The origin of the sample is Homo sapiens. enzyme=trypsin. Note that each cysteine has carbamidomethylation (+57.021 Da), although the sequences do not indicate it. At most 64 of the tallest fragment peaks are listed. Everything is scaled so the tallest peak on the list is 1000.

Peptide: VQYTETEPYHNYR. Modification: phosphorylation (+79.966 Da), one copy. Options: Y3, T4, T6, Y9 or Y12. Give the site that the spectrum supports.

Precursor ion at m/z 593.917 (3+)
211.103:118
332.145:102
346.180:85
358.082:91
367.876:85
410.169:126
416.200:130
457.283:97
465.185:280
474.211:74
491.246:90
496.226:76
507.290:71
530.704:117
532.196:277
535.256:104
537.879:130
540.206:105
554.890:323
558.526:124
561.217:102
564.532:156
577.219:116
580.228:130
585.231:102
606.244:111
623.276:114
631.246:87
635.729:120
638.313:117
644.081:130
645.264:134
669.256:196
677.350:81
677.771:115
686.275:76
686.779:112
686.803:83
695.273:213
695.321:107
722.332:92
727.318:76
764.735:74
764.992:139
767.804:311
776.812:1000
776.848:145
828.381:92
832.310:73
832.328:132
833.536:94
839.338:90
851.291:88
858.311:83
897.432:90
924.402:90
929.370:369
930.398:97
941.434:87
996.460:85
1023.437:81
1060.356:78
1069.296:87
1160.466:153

The modified site is Y12, giving VQYTETEPYHNY(ph)R. The site that agrees with y3 at 532.196 and y4 at 669.256 is Y12 and not Y9. For y6(2+) at 465.185, y3 at 532.196 and y6 at 929.370, Y12 gives a match and placement on T6 gives none. Ion evidence (y6(2+) at 465.185, y3 at 532.196 and y6 at 929.370) fits Y12, not T4.

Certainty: confident
What each peak is: 332.145 TET internal; 465.185 y6(2+); 532.196 y3; 580.228 y8(2+); 669.256 y4; 686.275 y10-H2O(2+); 686.779 y10-H2O(2+) M+1; 695.273 y10(2+); 722.332 b6; 767.804 y11-H2O(2+); 776.812 y11(2+); 832.310 y5; 832.328 y12-NH3(2+); 929.370 y6